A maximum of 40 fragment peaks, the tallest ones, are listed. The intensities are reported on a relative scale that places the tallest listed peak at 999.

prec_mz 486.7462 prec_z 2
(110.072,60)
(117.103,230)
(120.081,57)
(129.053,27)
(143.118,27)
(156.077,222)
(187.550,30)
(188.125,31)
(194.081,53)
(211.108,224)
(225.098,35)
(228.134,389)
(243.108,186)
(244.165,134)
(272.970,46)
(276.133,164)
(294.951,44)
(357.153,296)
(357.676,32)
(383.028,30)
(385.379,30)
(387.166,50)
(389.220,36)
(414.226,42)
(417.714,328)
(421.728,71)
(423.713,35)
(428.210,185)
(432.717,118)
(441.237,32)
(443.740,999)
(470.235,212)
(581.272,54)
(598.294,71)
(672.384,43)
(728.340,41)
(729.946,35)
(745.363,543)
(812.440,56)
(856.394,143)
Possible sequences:
- VQFQINSH | 99%
Modifications: none; Elemental formula: C43H65N13O13; Calculated monoisotopic mass: 971.4825 Da; Mass error: -4.8 ppm; Explained intensity: 54%; Measured neutral mass: 971.478 Da
Labelled peaks: 156.077 (y1), 243.108 (y2), 357.153 (y3), 470.235 (y4), 598.294 (y5), 745.363 (y6), 228.134 (b2), 225.098 (y2-H2O), 581.272 (y5-NH3), 728.340 (y6-NH3), 856.394 (y7-NH3), 428.210 (y7-H2O++), 211.108 (b2-NH3), 276.133 (int(QF)), 389.220 (int(FQI)), 110.072 (H immonium), 120.081 (F immonium)

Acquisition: The sample originates from Homo sapiens. Fragmentation = HCD.